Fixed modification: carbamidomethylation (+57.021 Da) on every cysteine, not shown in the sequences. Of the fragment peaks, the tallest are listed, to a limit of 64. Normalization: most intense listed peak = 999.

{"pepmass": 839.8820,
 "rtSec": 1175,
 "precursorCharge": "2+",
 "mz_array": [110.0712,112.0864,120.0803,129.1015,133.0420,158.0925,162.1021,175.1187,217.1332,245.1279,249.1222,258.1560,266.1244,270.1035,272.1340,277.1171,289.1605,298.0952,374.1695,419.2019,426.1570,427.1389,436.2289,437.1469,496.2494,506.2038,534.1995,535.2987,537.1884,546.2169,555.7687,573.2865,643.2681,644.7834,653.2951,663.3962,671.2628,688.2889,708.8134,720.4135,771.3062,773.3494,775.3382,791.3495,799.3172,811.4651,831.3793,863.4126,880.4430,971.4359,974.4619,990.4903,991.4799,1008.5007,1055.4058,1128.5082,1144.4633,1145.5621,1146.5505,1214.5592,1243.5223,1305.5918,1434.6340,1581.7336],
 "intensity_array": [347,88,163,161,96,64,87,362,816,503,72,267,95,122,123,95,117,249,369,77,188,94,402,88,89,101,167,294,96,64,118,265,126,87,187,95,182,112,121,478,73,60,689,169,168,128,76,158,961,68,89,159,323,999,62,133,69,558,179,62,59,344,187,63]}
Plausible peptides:
* PFECHQCGKVFNR: 0.99
Theoretical neutral mass: 1677.7504 Da | Precursor mass error: -0.6 ppm
Fragment assignments: 175.1187: y1, 289.1605: y2, 436.2289: y3, 535.2987: y4, 663.3962: y5, 720.4135: y6, 880.4430: y7, 1008.5007: y8, 1145.5621: y9, 573.2865: y9++, 1305.5918: y10, 653.2951: y10++, 1434.6340: y11, 791.3495: y12++, 245.1279: b2, 374.1695: b3, 534.1995: b4, 671.2628: b5, 799.3172: b6, 1144.4633: b9, 1243.5223: b10, 158.0925: y1-NH3, 272.1340: y2-NH3, 419.2019: y3-NH3, 863.4126: y7-NH3, 991.4799: y8-NH3, 644.7834: y10-NH3++, 708.8134: y11-H2O++, 217.1332: a2, 506.2038: a4, 643.2681: a5, 249.1222: internal FE-CO, 266.1244: internal HQ, 270.1035: internal CH-CO, 277.1171: internal FE, 298.0952: internal CH, 426.1570: internal CHQ, 427.1389: internal ECH, 437.1469: internal FEC, 110.0712: imm(H), 112.0864: imm(R-NH3), 120.0803: imm(F), 133.0420: imm(C(cam))

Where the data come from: Conditions of this sample: run type: standard. Fragmentation used: HCD. The peptides are synthetic standards.